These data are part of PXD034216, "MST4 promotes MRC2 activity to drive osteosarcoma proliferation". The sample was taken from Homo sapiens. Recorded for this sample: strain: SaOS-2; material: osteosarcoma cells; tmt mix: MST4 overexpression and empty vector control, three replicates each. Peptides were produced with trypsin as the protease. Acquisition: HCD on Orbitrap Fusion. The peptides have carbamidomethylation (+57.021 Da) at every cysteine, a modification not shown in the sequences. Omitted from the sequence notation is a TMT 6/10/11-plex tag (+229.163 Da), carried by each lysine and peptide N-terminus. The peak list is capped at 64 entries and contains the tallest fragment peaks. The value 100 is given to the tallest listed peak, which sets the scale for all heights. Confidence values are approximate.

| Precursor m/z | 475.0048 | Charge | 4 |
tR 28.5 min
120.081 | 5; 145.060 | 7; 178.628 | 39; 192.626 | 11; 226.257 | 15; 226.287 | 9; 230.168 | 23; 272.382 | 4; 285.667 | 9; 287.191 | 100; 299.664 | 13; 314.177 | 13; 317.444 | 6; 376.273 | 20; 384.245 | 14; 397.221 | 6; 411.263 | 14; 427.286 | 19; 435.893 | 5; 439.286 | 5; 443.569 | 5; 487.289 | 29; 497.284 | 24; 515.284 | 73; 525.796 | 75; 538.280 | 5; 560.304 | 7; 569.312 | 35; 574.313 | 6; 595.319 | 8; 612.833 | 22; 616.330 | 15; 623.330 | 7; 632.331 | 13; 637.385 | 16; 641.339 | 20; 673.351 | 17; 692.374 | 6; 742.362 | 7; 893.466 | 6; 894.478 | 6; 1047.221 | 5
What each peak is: y1 at 376.273, y4 at 637.385, y5²⁺ at 411.263, y7²⁺ at 497.284, y8²⁺ at 525.796, y9²⁺ at 569.312, y10²⁺ at 612.833, y11²⁺ at 641.339, b1 at 287.191, b2 at 384.245, b3 at 515.284, b4 at 616.330, b5 at 673.351, y9-H2O²⁺ at 560.304, y11-H2O²⁺ at 632.331, a3 at 487.289, internal GS at 145.060, imm(F) at 120.081, cleaved tag at 230.168
Sequences that fit: {"GPMTGSSGGDR[Dimethyl]GGFK": "probable, 90%"}
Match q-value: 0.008 | Protein match: TATA-binding protein-associated factor 2N (TAF15, Q92804) | Position in protein: 196-210 | Order not shown by the fragments: G9-D10, G12-F14